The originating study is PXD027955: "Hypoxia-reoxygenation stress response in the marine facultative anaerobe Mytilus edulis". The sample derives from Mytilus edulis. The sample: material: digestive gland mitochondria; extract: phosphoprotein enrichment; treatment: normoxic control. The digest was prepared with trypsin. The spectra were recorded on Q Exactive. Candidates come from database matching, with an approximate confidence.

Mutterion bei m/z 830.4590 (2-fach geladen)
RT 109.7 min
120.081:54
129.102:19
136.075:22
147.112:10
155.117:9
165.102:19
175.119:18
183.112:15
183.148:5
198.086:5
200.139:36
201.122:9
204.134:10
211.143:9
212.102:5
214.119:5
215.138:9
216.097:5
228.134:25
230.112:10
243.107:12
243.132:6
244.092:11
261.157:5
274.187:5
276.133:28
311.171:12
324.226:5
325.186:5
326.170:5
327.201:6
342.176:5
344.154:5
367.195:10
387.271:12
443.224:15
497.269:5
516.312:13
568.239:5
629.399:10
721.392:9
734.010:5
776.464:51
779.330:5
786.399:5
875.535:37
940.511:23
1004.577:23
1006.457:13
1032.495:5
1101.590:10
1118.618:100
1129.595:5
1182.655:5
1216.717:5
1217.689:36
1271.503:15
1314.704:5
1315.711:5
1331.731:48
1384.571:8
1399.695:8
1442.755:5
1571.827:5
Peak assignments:
* 175.12 = y(1) +R
* 274.19 = y(2) +V
* 387.27 = y(3) +I
* 516.31 = y(4) +E
* 629.40 = y(5) +I
* 776.46 = y(6) +F
* 875.54 = y(7) +V
* 1004.58 = y(8) +E
* 1118.62 = y(9) +N
* 1217.69 = y(10) +V
* 1331.73 = y(11) +N
* 201.12 = b(2) +VT
* 443.22 = b(4) +QN
* 1101.59 = y(9)-NH3
* 1314.70 = y(11)-NH3
* 1442.76 = y(12)-NH3
* 721.39 = y(12)-H2O(2+)
* 183.11 = b(2)-H2O
* 311.17 = b(3)-H2O
* 212.10 = internal TQ-H2O
* 214.12 = internal NV
* 215.14 = internal IE-CO
* 216.10 = internal NE-CO
* 230.11 = internal TQ
* 243.11 = internal QN
* 243.13 = internal IE
* 244.09 = internal NE
* 342.18 = internal QNV
* 344.15 = internal TQN
* 120.08 = F immonium
* 1315.71 = y(11)-NH3+i
Assignment: VTQNVNEVFIEIVR
Assignment confidence: 0.99
Mods: none; Molecular formula: C74H122N20O23; Calculated mass: 1658.8992 Da; Precursor error: +2.6 ppm; Bond coverage: 12 of 13; Species: Mytilus edulis; Measured neutral mass: 1658.903 Da; Order taken from the database: V1-T2